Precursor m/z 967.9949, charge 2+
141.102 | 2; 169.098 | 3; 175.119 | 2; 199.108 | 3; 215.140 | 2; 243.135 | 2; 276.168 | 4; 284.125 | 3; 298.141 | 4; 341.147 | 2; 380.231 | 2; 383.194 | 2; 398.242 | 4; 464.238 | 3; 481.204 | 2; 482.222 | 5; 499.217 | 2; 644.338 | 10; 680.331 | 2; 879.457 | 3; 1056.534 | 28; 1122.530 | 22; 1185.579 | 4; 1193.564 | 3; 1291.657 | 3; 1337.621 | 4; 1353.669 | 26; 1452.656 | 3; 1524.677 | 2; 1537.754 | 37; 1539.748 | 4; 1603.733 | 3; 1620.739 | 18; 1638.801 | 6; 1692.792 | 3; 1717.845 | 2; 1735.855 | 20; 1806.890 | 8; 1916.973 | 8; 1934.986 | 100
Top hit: KAPTPSPAEPSVEPAAETR - confident, 99%
Mods: none
Elemental formula: C83H135N23O30
Monoisotopic mass: 1933.9745 Da
Precursor error: +0.4 ppm
Matched intensity: 75%
Protein match: NADH-quinone oxidoreductase subunit L (nuoL1, A0ABY3Z4C2)
Position in protein: 448-466
Taxon: Streptomyces rimosus
Neutral mass: 1933.975 Da
Order not fixed by the main ion series: P5-S6, P7-A8, P10-E13, P14-E17
Peak identities: 141.102 internal AP-CO; 169.098 internal AP; 175.119 y1; 199.108 internal PT; 276.168 y2; 298.141 internal PAE; 380.231 b4-H2O; 383.194 internal PTPS; 398.242 b4; 482.222 internal PSPAE; 644.338 y6; 879.457 b9; 1056.534 y10; 1185.579 y11; 1291.657 b13; 1353.669 y13; 1537.754 y15; 1638.801 y16; 1717.845 y17-H2O; 1735.855 y17; 1806.890 y18; 1934.986 prec

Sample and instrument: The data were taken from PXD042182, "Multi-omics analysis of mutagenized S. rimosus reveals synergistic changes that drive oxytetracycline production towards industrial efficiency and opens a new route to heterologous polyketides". The sample material stems from Streptomyces rimosus subsp. rimosus. Experimental condition: material: cells. Peptides were generated by digestion with trypsin. Acquisition instrument: Q Exactive HF. Note that fragments of known charge are reported as if singly charged.